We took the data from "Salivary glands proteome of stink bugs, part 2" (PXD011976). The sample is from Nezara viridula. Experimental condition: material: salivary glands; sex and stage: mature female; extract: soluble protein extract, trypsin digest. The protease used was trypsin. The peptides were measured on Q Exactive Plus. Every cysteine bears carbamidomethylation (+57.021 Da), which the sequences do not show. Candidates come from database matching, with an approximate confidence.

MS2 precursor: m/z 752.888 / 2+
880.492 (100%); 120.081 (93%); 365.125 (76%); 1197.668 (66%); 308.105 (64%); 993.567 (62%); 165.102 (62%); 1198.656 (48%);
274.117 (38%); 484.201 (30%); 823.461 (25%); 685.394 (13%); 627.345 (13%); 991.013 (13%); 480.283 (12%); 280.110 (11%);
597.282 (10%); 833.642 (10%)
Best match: FCGFLGPVFSFVK
Estimated probability: 0.99
Chemical formula: C75H105N15O16S | Calculated monoisotopic mass: 1503.7584 Da | Matched intensity: 70% | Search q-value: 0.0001 | Measured neutral mass: 1503.761 Da | Order not shown by the fragments: F1-C2, P7-V8, S10-K13
Marked peaks:
880.492 (100%) y8; 120.081 (93%) F immonium; 365.125 (76%) b3; 1197.668 (66%) y11; 308.105 (64%) b2; 993.567 (62%) y9; 165.102 (62%) ?; 1198.656 (48%) ?;
274.117 (38%) ?; 484.201 (30%) ?; 823.461 (25%) y7; 685.394 (13%) ?; 627.345 (13%) y5; 991.013 (13%) ?; 480.283 (12%) y4; 280.110 (11%) a2;
597.282 (10%) ?; 833.642 (10%) ?